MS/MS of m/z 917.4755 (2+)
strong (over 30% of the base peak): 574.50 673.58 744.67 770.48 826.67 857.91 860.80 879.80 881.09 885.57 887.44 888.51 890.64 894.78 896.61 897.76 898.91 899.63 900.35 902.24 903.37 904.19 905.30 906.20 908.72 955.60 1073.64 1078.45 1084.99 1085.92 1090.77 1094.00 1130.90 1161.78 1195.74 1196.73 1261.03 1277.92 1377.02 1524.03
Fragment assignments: y_5 574.50, y_6 673.58, y_7 744.67, y_8 857.91, y_11 1130.90, y_12 1277.92, y_13 1377.02, y_14 1524.03, y_16²⁺ 860.80, b_10 1090.77, b_11 1161.78, precursor-H2O²⁺ 908.72
Hits:
  NPVFVM(ox)SDALAVDALQK | 99%
Modified residues: oxidation on M6; Elemental formula: C81H132N20O26S; Calculated mass: 1832.9342 Da; Mass error: +1.2 ppm; Intensity explained: 31%; Cleavages seen: 9 of 16; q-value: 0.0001; Protein: CBS domain-containing protein (SELMODRAFT_149040, D8RQF3); Location: 116-132; Neutral mass: 1832.936 Da; Order taken from the database: P2-V3, S7-A9, D13-K17

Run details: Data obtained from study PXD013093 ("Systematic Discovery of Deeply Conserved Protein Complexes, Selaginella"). Taxonomy: Selaginella moellendorffii. The sample: run type: fraction series; material: green tissue; extract: native protein extract, size exclusion chromatography; fraction: SEC fraction 20. The enzyme used for digestion was trypsin. The mass spectrometer used for acquisition was Orbitrap Fusion Lumos. Expect fragment mass errors of up to 0.5 m/z.